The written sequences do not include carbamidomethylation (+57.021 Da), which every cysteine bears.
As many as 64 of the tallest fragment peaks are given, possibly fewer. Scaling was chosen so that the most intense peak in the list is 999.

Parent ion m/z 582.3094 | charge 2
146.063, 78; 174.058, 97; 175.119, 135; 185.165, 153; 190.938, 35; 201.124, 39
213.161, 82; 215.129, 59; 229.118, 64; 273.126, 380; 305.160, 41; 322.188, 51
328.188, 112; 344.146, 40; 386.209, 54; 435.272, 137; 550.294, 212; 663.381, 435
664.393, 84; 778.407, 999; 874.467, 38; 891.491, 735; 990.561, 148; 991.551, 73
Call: [Acetyl]-MVLDLDLFR
Probability: 0.99
Other possibilities: none close
Error: -1.2 ppm | Share of listed intensity explained: 94% | Cleavages seen: 8 of 8 | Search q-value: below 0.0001 | Species: Cricetulus griseus | Precursor neutral mass: 1162.604 Da
Explained peaks:
146.063, 78 <a1+>; 174.058, 97 <b1+>; 175.119, 135 <y1+>; 185.165, 153 <VL-CO internal>; 190.938, 35 <?>; 201.124, 39 <LD-CO internal>
213.161, 82 <VL internal>; 215.129, 59 <?>; 229.118, 64 <LD internal>; 273.126, 380 <b2+>; 305.160, 41 <y2-NH3+>; 322.188, 51 <y2+>
328.188, 112 <VLD internal>; 344.146, 40 <DLD internal>; 386.209, 54 <b3+>; 435.272, 137 <y3+>; 550.294, 212 <y4+>; 663.381, 435 <y5+>
664.393, 84 <?>; 778.407, 999 <y6+>; 874.467, 38 <y7-NH3+>; 891.491, 735 <y7+>; 990.561, 148 <y8+>; 991.551, 73 <?>

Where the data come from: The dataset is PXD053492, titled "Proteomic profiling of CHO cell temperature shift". Derived from Cricetulus griseus. The sample: strain: CHO-K1 (monoclonal antibody producing); material: cells; medium: SFM-II; treatment: 37 °C (no shift). Peptides were generated by digestion with trypsin. The peptide ions were fragmented by HCD; the mass spectrometer was Orbitrap Eclipse.